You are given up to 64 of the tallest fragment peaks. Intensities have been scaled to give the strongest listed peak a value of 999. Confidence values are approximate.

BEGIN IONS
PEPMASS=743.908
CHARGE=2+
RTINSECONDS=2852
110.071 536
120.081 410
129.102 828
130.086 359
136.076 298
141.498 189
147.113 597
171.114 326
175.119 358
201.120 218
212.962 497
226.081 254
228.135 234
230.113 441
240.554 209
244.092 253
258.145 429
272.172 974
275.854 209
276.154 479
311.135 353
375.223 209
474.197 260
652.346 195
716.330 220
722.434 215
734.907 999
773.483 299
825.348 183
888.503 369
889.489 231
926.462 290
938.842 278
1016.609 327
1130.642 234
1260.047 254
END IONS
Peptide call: ENLNKDLLTAVEK - 0.99
PTMs: none
Formula: C64H111N17O23
Theoretical neutral mass: 1485.8039 Da
Taxon: Bos taurus
Peak identities: y1 at 147.113, y2 at 276.154, y3 at 375.223, y7 at 773.483, y8 at 888.503, y9 at 1016.609, y10 at 1130.642, b2 at 244.092, y1-H2O at 129.102, y1-NH3 at 130.086, y2-H2O at 258.145, b2-H2O at 226.081, prec-H2O 2+ at 734.907

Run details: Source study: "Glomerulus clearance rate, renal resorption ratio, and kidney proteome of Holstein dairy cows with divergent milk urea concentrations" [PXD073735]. The biological source of the sample is Bos taurus. The sample: strain: German Holstein; material: kidney cortex and medulla; medium: total mixed ration, 15% crude protein. Digestion enzyme: trypsin. Mass spectrometer used: Q Exactive HF.